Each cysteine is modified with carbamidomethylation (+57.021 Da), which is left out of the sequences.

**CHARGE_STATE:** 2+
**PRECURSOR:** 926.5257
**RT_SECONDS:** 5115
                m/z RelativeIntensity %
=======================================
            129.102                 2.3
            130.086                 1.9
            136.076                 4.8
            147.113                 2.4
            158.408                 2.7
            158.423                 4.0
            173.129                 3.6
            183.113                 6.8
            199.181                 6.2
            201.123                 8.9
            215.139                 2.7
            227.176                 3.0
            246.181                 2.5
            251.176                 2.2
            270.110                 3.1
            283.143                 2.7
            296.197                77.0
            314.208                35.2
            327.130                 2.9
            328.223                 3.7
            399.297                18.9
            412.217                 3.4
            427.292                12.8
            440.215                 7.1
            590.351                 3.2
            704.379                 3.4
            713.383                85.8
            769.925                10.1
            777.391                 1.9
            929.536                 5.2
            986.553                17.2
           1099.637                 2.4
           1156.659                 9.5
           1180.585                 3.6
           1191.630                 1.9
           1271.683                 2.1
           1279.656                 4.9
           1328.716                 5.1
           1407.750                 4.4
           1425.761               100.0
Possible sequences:
* VTLIPGDGIGPEISSAVVK	high
Error: +0.8 ppm
Explained intensity: 93%
Backbone bonds with an ion: 12 of 18
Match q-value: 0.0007
Source protein: Isocitrate dehydrogenase [NAD] subunit, mitochondrial (WBGene00278357, A0A2A6CCQ7)
Observed mass: 1851.037 Da
Residues the ladder does not order: V1-T2, P11-I13, S14-V17
Labelled peaks: y1-H2O at 129.10; y1-NH3 at 130.09; y1 at 147.11; a2 at 173.13; b2-H2O at 183.11; internal LI-CO at 199.18; b2 at 201.12; internal TL at 215.14; internal LI at 227.18; y2 at 246.18; internal PGD at 270.11; b3-H2O at 296.20; b3 at 314.21; internal PGDG at 327.13; y3-NH3 at 328.22; a4 at 399.30; b4 at 427.29; internal PGDGI at 440.22; y6 at 590.35; y15-H2O++ at 704.38; y15++ at 713.38; y16++ at 769.93; y9 at 929.54; y10 at 986.55; y11 at 1099.64; y12 at 1156.66; y13 at 1271.68; y14 at 1328.72; y15-H2O at 1407.75; y15 at 1425.76

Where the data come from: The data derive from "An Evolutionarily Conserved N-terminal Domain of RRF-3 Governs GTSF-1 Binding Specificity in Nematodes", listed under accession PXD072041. The study's record names Caenorhabditis briggsae and Pristionchus pacificus. The sample: material: whole animals (gravid adults); genotype: wild type; treatment: IgG control (rabbit IgG); time: adult; extract: immunoprecipitation. Proteolysis was carried out with trypsin. How were the spectra acquired? On Q Exactive Plus, using HCD.